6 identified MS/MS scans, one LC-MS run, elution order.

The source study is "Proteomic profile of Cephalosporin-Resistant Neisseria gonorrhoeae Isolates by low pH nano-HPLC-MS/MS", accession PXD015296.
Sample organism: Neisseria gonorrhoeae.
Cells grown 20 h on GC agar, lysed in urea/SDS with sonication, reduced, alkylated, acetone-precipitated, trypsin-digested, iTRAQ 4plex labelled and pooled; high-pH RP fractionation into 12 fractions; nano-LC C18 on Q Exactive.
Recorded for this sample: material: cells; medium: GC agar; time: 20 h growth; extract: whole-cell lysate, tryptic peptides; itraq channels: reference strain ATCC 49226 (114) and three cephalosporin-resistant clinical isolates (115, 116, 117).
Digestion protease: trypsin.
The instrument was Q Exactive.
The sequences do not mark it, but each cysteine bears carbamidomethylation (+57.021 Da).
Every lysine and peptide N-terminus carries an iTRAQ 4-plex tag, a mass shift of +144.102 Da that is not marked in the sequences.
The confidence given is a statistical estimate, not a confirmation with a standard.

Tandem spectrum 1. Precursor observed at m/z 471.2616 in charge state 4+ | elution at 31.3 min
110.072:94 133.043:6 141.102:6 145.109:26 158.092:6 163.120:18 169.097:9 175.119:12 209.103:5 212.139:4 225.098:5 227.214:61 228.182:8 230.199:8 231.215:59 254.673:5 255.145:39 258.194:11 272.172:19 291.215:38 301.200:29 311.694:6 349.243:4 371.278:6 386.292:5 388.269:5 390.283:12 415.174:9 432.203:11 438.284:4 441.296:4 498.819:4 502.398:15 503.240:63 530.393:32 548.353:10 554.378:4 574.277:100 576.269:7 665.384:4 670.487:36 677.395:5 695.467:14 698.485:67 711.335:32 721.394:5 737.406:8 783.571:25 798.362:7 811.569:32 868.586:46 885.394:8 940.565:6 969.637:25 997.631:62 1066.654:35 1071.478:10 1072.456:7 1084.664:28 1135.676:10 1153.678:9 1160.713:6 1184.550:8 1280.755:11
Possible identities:
1. LKPALGESSHAACPR (confident)
Modified residues: only the fixed ones | Formula: C75[13C]6H136N24[15N]2O23S | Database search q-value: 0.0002 | Measured neutral mass: 1881.017 Da
Fragment matches:
110.072 94 H immonium
133.043 6 C(cam) immonium
141.102 6 int PA-CO
145.109 26 cleaved tag
158.092 6 y1-NH3
163.120 18 ?
169.097 9 int PA
175.119 12 y1
209.103 5 int HA
212.139 4 ?
225.098 5 int SH
227.214 61 ?
228.182 8 ?
230.199 8 a1
231.215 59 ?
254.673 5 ?
255.145 39 y2-NH3
258.194 11 b1
272.172 19 y2
291.215 38 ?
301.200 29 ?
311.694 6 ?
349.243 4 ?
371.278 6 ?
386.292 5 ?
388.269 5 ?
390.283 12 ?
415.174 9 y3-NH3
432.203 11 y3
438.284 4 ?
441.296 4 int KPA
498.819 4 ?
502.398 15 a2
503.240 63 y4
530.393 32 b2
548.353 10 ?
554.378 4 int KPAL
574.277 100 y5
576.269 7 ?
665.384 4 ?
670.487 36 a4
677.395 5 ?
695.467 14 ?
698.485 67 b4
711.335 32 y6
721.394 5 ?
737.406 8 ?
783.571 25 a5
798.362 7 y7
811.569 32 b5
868.586 46 b6
885.394 8 y8
940.565 6 ?
969.637 25 a7
997.631 62 b7
1066.654 35 b8-H2O
1071.478 10 y10
1072.456 7 ?
1084.664 28 b8
1135.676 10 ?
1153.678 9 b9-H2O
1160.713 6 ?
1184.550 8 y11
1280.755 11 ?

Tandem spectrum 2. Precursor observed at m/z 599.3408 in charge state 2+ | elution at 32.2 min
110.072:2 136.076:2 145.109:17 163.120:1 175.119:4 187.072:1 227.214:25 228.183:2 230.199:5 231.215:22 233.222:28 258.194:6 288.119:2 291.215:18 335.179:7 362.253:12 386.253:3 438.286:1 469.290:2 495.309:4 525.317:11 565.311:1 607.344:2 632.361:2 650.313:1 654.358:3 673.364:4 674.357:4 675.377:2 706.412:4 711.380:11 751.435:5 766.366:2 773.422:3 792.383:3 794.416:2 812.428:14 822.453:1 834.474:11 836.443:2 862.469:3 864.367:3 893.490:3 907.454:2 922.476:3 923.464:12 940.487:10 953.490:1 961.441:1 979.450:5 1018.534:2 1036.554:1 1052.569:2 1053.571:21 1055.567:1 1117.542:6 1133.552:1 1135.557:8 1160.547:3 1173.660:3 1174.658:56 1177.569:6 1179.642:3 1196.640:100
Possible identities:
1. IQTGEYAK (confident)
Modified residues: only the fixed ones | Formula: C48[13C]6H88N12[15N]2O16 | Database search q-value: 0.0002 | Measured neutral mass: 1196.667 Da
Fragment matches:
110.072 2 ?
136.076 2 Y immonium
145.109 17 cleaved tag
163.120 1 ?
175.119 4 ?
187.072 1 ?
227.214 25 ?
228.183 2 ?
230.199 5 a1
231.215 22 ?
233.222 28 ?
258.194 6 b1
288.119 2 int TGE
291.215 18 y1
335.179 7 ?
362.253 12 y2
386.253 3 b2
438.286 1 ?
469.290 2 b3-H2O
495.309 4 ?
525.317 11 y3
565.311 1 ?
607.344 2 ?
632.361 2 ?
650.313 1 ?
654.358 3 y4
673.364 4 b5
674.357 4 ?
675.377 2 ?
706.412 4 ?
711.380 11 y5
751.435 5 ?
766.366 2 ?
773.422 3 ?
792.383 3 ?
794.416 2 y6-H2O
812.428 14 y6
822.453 1 ?
834.474 11 ?
836.443 2 ?
862.469 3 ?
864.367 3 ?
893.490 3 ?
907.454 2 ?
922.476 3 y7-H2O
923.464 12 y7-NH3
940.487 10 y7
953.490 1 ?
961.441 1 ?
979.450 5 ?
1018.534 2 ?
1036.554 1 ?
1052.569 2 ?
1053.571 21 ?
1055.567 1 ?
1117.542 6 ?
1133.552 1 ?
1135.557 8 ?
1160.547 3 ?
1173.660 3 ?
1174.658 56 ?
1177.569 6 ?
1179.642 3 ?
1196.640 100 ?

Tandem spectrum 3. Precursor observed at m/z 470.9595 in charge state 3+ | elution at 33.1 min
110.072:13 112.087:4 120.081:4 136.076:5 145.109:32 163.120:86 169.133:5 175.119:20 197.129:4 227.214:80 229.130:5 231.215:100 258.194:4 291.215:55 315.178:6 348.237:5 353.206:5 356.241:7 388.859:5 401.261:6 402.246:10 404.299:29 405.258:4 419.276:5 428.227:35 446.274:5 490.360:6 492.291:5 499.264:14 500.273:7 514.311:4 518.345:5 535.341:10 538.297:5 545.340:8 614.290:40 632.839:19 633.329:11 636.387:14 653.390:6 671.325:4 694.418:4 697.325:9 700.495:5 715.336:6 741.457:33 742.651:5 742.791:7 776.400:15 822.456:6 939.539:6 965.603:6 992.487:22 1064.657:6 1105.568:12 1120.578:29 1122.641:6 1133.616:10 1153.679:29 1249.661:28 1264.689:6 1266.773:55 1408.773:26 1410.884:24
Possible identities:
1. IAGQRPVVTVAR (fairly confident)
Modified residues: only the fixed ones | Formula: C59[13C]3H111N20[15N]O16 | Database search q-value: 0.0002 | Measured neutral mass: 1409.857 Da
Fragment matches:
110.072 13 ?
112.087 4 R-NH3 immonium
120.081 4 ?
136.076 5 ?
145.109 32 cleaved tag
163.120 86 ?
169.133 5 ?
175.119 20 y1
197.129 4 ?
227.214 80 ?
229.130 5 y2-NH3
231.215 100 ?
258.194 4 b1
291.215 55 ?
315.178 6 ?
348.237 5 ?
353.206 5 ?
356.241 7 ?
388.859 5 ?
401.261 6 ?
402.246 10 ?
404.299 29 ?
405.258 4 ?
419.276 5 ?
428.227 35 ?
446.274 5 y4
490.360 6 ?
492.291 5 ?
499.264 14 ?
500.273 7 ?
514.311 4 b4
518.345 5 ?
535.341 10 ?
538.297 5 ?
545.340 8 y5
614.290 40 ?
632.839 19 ?
633.329 11 ?
636.387 14 ?
653.390 6 b5-NH3
671.325 4 ?
694.418 4 ?
697.325 9 ?
700.495 5 ?
715.336 6 ?
741.457 33 y7
742.651 5 ?
742.791 7 ?
776.400 15 ?
822.456 6 ?
939.539 6 ?
965.603 6 b8
992.487 22 ?
1064.657 6 ?
1105.568 12 ?
1120.578 29 ?
1122.641 6 ?
1133.616 10 ?
1153.679 29 y11
1249.661 28 ?
1264.689 6 ?
1266.773 55 ?
1408.773 26 ?
1410.884 24 ?

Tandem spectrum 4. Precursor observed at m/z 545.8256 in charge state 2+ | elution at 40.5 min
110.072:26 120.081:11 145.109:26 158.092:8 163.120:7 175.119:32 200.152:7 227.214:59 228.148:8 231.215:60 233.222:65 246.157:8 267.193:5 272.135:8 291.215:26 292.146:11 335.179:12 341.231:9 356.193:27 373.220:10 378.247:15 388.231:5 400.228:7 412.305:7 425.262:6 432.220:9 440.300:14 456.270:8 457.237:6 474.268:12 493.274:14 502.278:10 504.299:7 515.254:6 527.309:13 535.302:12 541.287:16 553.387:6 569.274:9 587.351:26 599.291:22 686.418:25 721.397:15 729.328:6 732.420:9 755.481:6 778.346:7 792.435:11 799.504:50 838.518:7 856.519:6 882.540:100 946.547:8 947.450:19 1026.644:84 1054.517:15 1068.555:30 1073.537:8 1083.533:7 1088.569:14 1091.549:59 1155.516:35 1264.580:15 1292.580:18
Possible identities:
1. M(ox)LVLTPTR (confident)
Modified residues: oxidation on M1 | Formula: C45[13C]3H87N12[15N]O13S | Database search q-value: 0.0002 | Measured neutral mass: 1089.637 Da
Fragment matches:
110.072 26 ?
120.081 11 ?
145.109 26 cleaved tag
158.092 8 y1-NH3
163.120 7 ?
175.119 32 y1
200.152 7 ?
227.214 59 ?
228.148 8 ?
231.215 60 ?
233.222 65 ?
246.157 8 ?
267.193 5 ?
272.135 8 ?
291.215 26 ?
292.146 11 b1
335.179 12 ?
341.231 9 b2-CH4SO
356.193 27 y3-NH3
373.220 10 y3
378.247 15 ?
388.231 5 ?
400.228 7 ?
412.305 7 ?
425.262 6 ?
432.220 9 ?
440.300 14 b3-CH4SO
456.270 8 ?
457.237 6 y4-NH3
474.268 12 y4
493.274 14 ?
502.278 10 ?
504.299 7 b3
515.254 6 ?
527.309 13 ?
535.302 12 ?
541.287 16 ?
553.387 6 b4-CH4SO
569.274 9 ?
587.351 26 y5
599.291 22 ?
686.418 25 y6
721.397 15 ?
729.328 6 ?
732.420 9 ?
755.481 6 ?
778.346 7 ?
792.435 11 ?
799.504 50 y7
838.518 7 ?
856.519 6 ?
882.540 100 ?
946.547 8 ?
947.450 19 ?
1026.644 84 ?
1054.517 15 ?
1068.555 30 ?
1073.537 8 ?
1083.533 7 ?
1088.569 14 ?
1091.549 59 ?
1155.516 35 ?
1264.580 15 ?
1292.580 18 ?
Likely co-fragmented peptide: ETGHEADRDHVASVFVNR (4+, m/z 546.52): 388.231 = y3, 432.220 = b3, 535.302 = y4, 721.397 = y6, 792.435 = y7, 1155.516 = b9, 1292.580 = b10

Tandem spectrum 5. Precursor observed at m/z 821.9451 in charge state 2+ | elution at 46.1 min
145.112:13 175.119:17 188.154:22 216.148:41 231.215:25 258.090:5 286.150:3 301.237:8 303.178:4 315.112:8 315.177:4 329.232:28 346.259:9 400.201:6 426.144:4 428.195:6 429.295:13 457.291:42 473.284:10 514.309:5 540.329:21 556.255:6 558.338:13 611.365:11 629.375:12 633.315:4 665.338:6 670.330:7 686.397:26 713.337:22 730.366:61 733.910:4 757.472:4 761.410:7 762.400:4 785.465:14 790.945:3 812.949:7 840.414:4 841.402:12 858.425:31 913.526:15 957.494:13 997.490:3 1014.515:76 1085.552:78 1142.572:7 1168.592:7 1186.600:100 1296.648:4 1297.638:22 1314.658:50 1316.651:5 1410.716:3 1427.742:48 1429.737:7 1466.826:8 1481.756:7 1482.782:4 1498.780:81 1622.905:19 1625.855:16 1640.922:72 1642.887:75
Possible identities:
1. ALQTAGVQPCGLGAR (confident)
Modified residues: only the fixed ones | Formula: C66[13C]3H119N22[15N]O21S | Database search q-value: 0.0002 | Measured neutral mass: 1641.876 Da
Fragment matches:
145.112 13 ?
175.119 17 y1
188.154 22 a1
216.148 41 b1
231.215 25 ?
258.090 5 int PC
286.150 3 y3-NH3
301.237 8 a2
303.178 4 y3
315.112 8 int PCG
315.177 4 ?
329.232 28 b2
346.259 9 ?
400.201 6 ?
426.144 4 ?
428.195 6 int PCGL
429.295 13 a3
457.291 42 b3
473.284 10 y5
514.309 5 ?
540.329 21 b4-H2O
556.255 6 int PCGLGA
558.338 13 b4
611.365 11 b5-H2O
629.375 12 b5
633.315 4 y6
665.338 6 ?
670.330 7 ?
686.397 26 b6
713.337 22 y7-NH3
730.366 61 y7
733.910 4 ?
757.472 4 a7
761.410 7 ?
762.400 4 ?
785.465 14 b7
790.945 3 ?
812.949 7 ?
840.414 4 ?
841.402 12 y8-NH3
858.425 31 y8
913.526 15 b8
957.494 13 y9
997.490 3 y10-NH3
1014.515 76 y10
1085.552 78 y11
1142.572 7 ?
1168.592 7 y12-H2O
1186.600 100 y12
1296.648 4 y13-H2O
1297.638 22 y13-NH3
1314.658 50 y13
1316.651 5 ?
1410.716 3 y14-NH3
1427.742 48 y14
1429.737 7 ?
1466.826 8 ?
1481.756 7 ?
1482.782 4 ?
1498.780 81 ?
1622.905 19 ?
1625.855 16 ?
1640.922 72 ?
1642.887 75 prec

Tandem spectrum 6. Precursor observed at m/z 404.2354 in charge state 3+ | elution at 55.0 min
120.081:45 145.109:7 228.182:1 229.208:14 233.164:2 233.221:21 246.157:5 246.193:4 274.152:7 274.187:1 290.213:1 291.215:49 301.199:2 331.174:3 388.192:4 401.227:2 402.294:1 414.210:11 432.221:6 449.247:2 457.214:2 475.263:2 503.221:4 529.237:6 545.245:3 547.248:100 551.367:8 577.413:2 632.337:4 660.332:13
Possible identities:
1. EGTDLFLK (confident)
Modified residues: only the fixed ones | Formula: C50[13C]6H91N11[15N]2O16 | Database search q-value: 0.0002 | Measured neutral mass: 1209.684 Da
Fragment matches:
120.081 45 F immonium
145.109 7 cleaved tag
228.182 1 ?
229.208 14 ?
233.164 2 ?
233.221 21 ?
246.157 5 a1
246.193 4 ?
274.152 7 b1
274.187 1 y1-NH3
290.213 1 ?
291.215 49 y1
301.199 2 ?
331.174 3 b2
388.192 4 ?
401.227 2 ?
402.294 1 ?
414.210 11 b3-H2O
432.221 6 b3
449.247 2 ?
457.214 2 ?
475.263 2 ?
503.221 4 ?
529.237 6 b4-H2O
545.245 3 ?
547.248 100 b4
551.367 8 y3
577.413 2 ?
632.337 4 a5
660.332 13 b5